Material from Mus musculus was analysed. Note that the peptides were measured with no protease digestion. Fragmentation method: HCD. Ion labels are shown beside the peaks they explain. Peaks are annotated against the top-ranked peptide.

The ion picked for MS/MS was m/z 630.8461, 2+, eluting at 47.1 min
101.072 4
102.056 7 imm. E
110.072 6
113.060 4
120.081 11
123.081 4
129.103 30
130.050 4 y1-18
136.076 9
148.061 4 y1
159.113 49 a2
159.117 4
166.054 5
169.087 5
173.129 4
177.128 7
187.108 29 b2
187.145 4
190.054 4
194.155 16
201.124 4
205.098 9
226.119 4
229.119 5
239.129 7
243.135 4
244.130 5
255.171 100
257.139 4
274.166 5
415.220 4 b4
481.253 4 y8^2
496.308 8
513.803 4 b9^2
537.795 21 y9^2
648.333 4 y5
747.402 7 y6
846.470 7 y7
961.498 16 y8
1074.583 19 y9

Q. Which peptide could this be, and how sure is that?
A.
* SVLDVVRKESE, 0.99

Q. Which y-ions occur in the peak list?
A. y1, y5, y6, y7, y8 and y9.